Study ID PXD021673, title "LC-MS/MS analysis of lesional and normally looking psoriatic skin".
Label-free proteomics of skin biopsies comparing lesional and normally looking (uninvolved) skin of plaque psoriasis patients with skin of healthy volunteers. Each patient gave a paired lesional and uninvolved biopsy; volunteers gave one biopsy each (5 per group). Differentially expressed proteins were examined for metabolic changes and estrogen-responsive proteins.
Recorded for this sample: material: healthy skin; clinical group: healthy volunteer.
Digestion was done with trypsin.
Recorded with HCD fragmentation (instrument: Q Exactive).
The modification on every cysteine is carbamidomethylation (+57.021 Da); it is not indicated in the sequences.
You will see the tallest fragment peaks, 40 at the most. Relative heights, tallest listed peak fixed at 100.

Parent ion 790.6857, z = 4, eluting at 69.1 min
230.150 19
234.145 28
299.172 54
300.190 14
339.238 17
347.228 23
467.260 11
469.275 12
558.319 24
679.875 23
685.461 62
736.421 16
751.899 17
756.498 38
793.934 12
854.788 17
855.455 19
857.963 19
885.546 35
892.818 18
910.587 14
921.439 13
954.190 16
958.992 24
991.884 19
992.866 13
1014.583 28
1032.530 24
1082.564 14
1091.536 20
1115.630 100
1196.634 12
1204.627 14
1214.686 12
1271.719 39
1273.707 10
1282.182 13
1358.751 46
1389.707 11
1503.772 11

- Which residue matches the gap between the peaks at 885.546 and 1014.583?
  The peaks are 129.037 apart, matching glutamate (E) with residue mass 129.043.

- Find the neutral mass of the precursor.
  With 1.00728 as the proton mass, (m/z − 1.00728) × 4 = 3158.714 Da.

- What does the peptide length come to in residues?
  A total of 31 residues.

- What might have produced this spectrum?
  1) SVLGQLGITKVFSN(deam)GADLSGVTEEAPLKLSK - 95%

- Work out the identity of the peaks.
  [(230.150, "int. TK"), (234.145, "y2"), (299.172, "int. LGQ"), (300.190, "b3"), (339.238, "int. PLK"), (347.228, "y3"), (467.260, "b5-H2O"), (558.319, "y10++"), (679.875, "y13++"), (685.461, "y6"), (736.421, "y14++"), (756.498, "y7"), (793.934, "y15++"), (854.788, "y25+++"), (857.963, "y17++"), (885.546, "y8"), (958.992, "y19++"), (991.884, "y29+++"), (1014.583, "y9"), (1032.530, "y20++"), (1115.630, "y10"), (1196.634, "y23++"), (1271.719, "y12"), (1358.751, "y13")]

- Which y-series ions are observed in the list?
  y2, y3, y6, y7, y8, y9, y10, y12, y13, y14, y15, y17, y19, y20, y23, y25 and y29.

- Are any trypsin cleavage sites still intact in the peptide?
  2 missed: after K10 and K28.

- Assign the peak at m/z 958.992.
  It is y19++ at m/z 958.992: the last 19 residues (SNGADLSGVTEEAPLKLSK), charge 2+.

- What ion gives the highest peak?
  m/z 1115.630 corresponds to y10, i.e. the last 10 residues (TEEAPLKLSK), charge 1+.